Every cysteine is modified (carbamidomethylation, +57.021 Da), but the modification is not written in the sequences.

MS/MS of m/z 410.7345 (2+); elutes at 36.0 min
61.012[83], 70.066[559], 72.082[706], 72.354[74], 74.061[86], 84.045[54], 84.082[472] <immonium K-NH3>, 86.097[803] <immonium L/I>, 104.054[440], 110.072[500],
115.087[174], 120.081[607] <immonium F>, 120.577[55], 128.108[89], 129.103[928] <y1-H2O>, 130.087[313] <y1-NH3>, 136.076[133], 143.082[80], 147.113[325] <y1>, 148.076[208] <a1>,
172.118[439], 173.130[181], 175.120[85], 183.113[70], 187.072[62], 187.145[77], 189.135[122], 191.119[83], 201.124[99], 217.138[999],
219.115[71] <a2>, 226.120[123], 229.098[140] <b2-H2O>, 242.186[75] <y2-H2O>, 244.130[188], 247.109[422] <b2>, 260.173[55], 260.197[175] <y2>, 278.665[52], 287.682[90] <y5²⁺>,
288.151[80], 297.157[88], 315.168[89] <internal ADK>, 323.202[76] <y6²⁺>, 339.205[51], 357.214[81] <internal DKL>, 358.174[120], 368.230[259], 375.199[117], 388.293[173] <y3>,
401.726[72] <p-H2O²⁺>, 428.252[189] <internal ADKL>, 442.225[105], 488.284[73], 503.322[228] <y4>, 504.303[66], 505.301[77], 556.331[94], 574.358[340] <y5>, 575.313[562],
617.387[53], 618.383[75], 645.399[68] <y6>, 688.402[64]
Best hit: [Formyl]-FAADKLK
Conf.: 0.85
Runners-up: something unlisted, probability 0.15
Modified residues: formylation on the N-terminus | Formula: C38H61N9O11 | Precursor mass error: +6.6 ppm | Explained intensity: 44% | Bond coverage: 6 of 6 | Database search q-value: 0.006 | Protein: Hydroxylamine oxidoreductase (hao, Q1PX48) | Species: Kuenenia stuttgartiensis

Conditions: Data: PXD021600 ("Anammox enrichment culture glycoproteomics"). The study covers Candidatus Kuenenia stuttgartensis and Candidatus Brocadia sapporoensis. Experimental condition: material: enrichment culture biomass. Cleavage enzyme: trypsin. Setup: Q Exactive, HCD.